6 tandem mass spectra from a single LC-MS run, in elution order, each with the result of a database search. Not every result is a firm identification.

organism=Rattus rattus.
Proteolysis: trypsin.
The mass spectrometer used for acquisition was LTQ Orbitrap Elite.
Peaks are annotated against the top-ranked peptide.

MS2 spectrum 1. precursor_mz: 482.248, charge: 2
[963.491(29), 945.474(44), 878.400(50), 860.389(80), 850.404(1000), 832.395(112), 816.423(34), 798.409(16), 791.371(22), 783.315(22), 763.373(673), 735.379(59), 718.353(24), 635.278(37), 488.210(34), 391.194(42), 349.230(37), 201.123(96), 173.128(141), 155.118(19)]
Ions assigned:
  173.128 a2
  201.123 b2
  391.194 y3
  488.210 y4
  635.278 y5
  763.373 y6
  832.395 y7-H2O
  850.404 y7
  963.491 precursor
Assignment: LSKFD(-h2o)SER
Confidence: highly likely

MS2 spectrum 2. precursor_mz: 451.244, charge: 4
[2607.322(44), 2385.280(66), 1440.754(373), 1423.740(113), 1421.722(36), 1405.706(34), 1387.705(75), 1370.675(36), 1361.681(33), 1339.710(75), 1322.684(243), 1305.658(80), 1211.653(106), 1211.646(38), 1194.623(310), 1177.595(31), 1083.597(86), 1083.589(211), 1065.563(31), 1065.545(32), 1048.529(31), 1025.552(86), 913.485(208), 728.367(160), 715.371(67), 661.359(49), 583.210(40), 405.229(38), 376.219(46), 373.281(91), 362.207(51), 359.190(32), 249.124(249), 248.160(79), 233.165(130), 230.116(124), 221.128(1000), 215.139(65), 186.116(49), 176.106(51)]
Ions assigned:
  215.139 internal IT
  221.128 a2
  248.160 y2
  249.124 b2
  359.190 y3-NH3
  362.207 b3
  376.219 y3
  728.367 y6
  913.485 y7
  1083.589 y9
  1194.623 y10-NH3
  1211.646 y10
  1322.684 y11-NH3
  1339.710 y11
  1423.740 y12-NH3
  1440.754 y12
Assignment: TFITQQGIK(cam)SQHQTK
Confidence: more likely than not

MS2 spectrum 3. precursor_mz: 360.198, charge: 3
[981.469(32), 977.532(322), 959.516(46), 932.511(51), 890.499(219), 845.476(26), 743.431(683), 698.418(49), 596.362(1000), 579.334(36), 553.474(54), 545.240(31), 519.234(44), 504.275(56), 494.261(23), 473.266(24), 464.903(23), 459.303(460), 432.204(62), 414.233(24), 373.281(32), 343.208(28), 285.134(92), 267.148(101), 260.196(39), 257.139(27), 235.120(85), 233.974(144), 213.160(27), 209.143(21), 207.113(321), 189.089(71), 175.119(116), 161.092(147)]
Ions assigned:
  161.092 a2
  175.119 y1
  189.089 b2
  257.139 internal FH-CO
  285.134 internal FH
  343.208 y2-NH3
  432.204 internal FFH
  459.303 y3
  519.234 internal SFFH
  579.334 y4-NH3
  596.362 y4
  743.431 y5
  890.499 y6
  959.516 y7-H2O
  977.532 y7
Assignment: TSFFHVK(cam)R
Confidence: more likely than not

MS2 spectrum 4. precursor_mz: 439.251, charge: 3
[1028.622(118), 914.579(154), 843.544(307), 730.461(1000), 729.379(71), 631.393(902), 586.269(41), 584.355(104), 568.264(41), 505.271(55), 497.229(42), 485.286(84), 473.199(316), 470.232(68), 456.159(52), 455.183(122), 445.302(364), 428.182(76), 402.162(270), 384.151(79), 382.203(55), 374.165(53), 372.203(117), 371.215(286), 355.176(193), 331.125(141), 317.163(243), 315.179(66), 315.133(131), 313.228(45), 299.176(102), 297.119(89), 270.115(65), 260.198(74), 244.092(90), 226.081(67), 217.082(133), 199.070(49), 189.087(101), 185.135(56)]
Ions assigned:
  189.087 internal SE-CO
  199.070 internal SE-H2O
  217.082 internal SE
  226.081 internal EN-H2O
  244.092 internal EN
  260.198 y2
  297.119 internal ENA-H2O
  315.133 internal ENA
  331.125 internal SEN
  372.203 internal WK(cam)
  374.165 a4
  384.151 b4-H2O
  402.162 b4
  473.199 b5
  485.286 internal WK(cam)I
  584.355 internal IVWK(cam)
  631.393 y4
  730.461 y5
  843.544 y6
  914.579 y7
  1028.622 y8
Assignment: ASENAIVWK(cam)IK
Confidence: more likely than not

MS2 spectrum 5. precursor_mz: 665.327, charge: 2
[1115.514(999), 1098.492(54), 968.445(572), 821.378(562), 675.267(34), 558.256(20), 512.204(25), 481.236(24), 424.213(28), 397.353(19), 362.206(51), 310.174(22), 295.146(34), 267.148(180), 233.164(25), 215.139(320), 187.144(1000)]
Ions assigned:
  187.144 a2
  215.139 b2
  310.174 y2
  362.206 b3
  424.213 y3
  481.236 y4
  558.256 y9^2
  675.267 y6-H2O
  821.378 y7
  968.445 y8
  1098.492 y9-NH3
  1115.514 y9
Assignment: TIFFKDD(-h2o)GNYK
Confidence: about even
Lower-ranked matches: TIFFKD(-h2o)DGNYK, about even
Positional isomers that this scan does not fully resolve.

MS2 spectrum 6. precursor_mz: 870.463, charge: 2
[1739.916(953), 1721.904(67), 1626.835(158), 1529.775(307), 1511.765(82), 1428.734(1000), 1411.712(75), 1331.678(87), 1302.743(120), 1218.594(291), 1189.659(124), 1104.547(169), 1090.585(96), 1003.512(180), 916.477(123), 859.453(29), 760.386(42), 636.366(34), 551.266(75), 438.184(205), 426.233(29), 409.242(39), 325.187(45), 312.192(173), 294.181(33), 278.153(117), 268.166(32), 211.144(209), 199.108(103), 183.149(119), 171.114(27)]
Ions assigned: none made
Assignment: no reliable match